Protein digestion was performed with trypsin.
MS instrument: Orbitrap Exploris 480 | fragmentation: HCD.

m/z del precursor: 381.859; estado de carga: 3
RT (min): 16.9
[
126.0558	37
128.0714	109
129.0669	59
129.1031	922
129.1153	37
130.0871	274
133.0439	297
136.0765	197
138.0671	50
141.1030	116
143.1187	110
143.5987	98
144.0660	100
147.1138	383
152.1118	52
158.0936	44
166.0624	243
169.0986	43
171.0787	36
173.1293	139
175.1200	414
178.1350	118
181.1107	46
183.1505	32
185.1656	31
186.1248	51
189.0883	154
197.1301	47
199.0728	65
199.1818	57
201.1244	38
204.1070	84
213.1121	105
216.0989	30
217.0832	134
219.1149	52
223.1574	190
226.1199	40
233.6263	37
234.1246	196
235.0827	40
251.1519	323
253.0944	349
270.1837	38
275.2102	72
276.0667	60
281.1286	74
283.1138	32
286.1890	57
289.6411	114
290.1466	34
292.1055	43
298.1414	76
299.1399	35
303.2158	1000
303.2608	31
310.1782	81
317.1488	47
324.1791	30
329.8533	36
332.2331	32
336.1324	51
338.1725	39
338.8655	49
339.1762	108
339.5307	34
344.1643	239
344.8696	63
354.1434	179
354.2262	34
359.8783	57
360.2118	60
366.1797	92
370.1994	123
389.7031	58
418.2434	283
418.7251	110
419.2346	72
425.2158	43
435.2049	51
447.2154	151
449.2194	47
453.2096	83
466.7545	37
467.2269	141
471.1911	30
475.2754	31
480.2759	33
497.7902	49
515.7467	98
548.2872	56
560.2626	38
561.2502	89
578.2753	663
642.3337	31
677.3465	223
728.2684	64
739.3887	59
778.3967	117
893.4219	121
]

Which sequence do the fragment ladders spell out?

The 3+ precursor ion, m/z 381.859, has neutral mass 1142.555 Da.

The y series goes from the C-terminus, and its starting value is water plus a proton (19.018):
y1 175.1200: +156.1022 = R
y2 303.2158: +128.0958 = K
y3 418.2434: +115.0276 = D
y4 578.2753: +160.0319 = C(+57.02)
y5 677.3465: +99.0712 = V
y6 778.3967: +101.0502 = T
y7 893.4219: +115.0252 = D
End of the y ladder to MH+: 250.14 = a gap that fits H + L/I (order open)

Series: b; read from: N-terminus; start: a proton (1.007):
b2 251.1519: +250.1446 = a gap that fits H + L/I (order open)
b3 366.1797: +115.0278 = D
b4 467.2269: +101.0472 = T

What the steps support is {250.1446}DTVC[Carbamidomethyl]DKR; they leave the rest open.

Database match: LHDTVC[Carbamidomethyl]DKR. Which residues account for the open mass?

250.1446 Da is LH, whose residues add up to 250.143.
Its calculated mass is 1142.550 Da, and the precursor gives 1142.555.

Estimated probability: 0.99
Labelled peaks: 175.1200: y1 | 303.2158: y2 | 152.1118: y2²⁺ | 418.2434: y3 | 578.2753: y4 | 289.6411: y4²⁺ | 677.3465: y5 | 339.1762: y5²⁺ | 778.3967: y6 | 389.7031: y6²⁺ | 893.4219: y7 | 447.2154: y7²⁺ | 515.7467: y8²⁺ | 344.1643: y8³⁺ | 251.1519: b2 | 366.1797: b3 | 467.2269: b4 | 158.0936: y1-NH3 | 286.1890: y2-NH3 | 143.5987: y2-NH3²⁺ | 560.2626: y4-H2O | 561.2502: y4-NH3 | 281.1286: y4-NH3²⁺ | 449.2194: b4-H2O | 548.2872: b5-H2O | 223.1574: a2 | 336.1324: HDT-H2O internal | 354.1434: HDT internal | 453.2096: HDTV internal | 129.1153: R immonium | 133.0439: C(cam) immonium